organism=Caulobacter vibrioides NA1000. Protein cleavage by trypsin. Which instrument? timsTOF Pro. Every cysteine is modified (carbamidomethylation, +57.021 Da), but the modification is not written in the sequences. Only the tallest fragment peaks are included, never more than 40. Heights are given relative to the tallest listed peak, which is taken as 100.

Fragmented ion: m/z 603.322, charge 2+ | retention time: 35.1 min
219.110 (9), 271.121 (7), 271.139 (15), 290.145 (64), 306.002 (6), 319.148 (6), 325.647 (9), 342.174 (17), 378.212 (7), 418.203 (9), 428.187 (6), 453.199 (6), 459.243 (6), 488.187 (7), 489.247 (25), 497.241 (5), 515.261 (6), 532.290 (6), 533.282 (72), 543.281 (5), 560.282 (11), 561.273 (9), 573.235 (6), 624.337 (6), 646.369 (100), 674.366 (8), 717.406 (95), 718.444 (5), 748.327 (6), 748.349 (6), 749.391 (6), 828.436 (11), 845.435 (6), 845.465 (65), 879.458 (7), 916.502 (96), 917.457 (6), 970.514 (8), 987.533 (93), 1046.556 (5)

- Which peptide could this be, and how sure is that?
  AFAAQALCVVR - 99%

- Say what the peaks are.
  y4 = 533.282 | y5 = 646.369 | y6 = 717.406 | y7 = 845.465 | y8 = 916.502 | y9 = 987.533 | b2 = 219.110 | b3 = 290.145 | b5 = 489.247 | b6 = 560.282 | y7-NH3 = 828.436 | y9-NH3 = 970.514 | a6 = 532.290 | AAQ internal = 271.139 | AAQA internal = 342.174